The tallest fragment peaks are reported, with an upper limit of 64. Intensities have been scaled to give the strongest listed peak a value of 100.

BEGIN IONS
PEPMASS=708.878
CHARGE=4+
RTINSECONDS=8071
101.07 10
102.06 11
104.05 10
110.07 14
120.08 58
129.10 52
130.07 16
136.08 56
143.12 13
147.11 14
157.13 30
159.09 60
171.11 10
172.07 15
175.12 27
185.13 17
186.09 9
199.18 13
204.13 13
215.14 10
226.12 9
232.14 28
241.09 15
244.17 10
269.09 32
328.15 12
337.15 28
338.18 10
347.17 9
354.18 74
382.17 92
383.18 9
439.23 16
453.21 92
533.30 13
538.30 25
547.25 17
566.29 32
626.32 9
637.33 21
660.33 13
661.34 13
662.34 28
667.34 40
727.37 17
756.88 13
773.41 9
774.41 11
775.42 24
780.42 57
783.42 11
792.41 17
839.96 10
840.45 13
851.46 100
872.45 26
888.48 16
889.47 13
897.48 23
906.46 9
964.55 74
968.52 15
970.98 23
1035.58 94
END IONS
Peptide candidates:
* FGTKFGLDLKLEDTLWAGLTDQHVK [0.90]
Elemental formula: C131H202N32O38 | Calculated mass: 2831.4858 Da | Share of listed intensity explained: 20% | Backbone bonds with an ion: 8 of 24 | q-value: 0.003 | Source protein: 3-ketoacyl-CoA thiolase, mitochondrial (Acaa2, Q8BWT1) | Location: 134-158 | Protein's organism: Mus musculus | Measured neutral mass: 2831.483 Da
Peak assignments: imm(Q) = 101.07, imm(E) = 102.06, imm(H) = 110.07, imm(F) = 120.08, y1-18 = 129.10, y1 = 147.11, imm(W) = 159.09, y5 = 626.32, y6 = 727.37, b14-18^2 = 774.41, b14^2 = 783.42, b15^2 = 839.96, y7 = 840.45, y8 = 897.48, y9 = 968.52

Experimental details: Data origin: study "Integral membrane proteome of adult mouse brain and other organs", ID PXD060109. In terms of species, the sample is from Mus musculus. Sample conditions: genotype: wild type; material: heart; extract: integral membrane fraction (carbonate-extracted); time: adult. Protein cleavage by trypsin.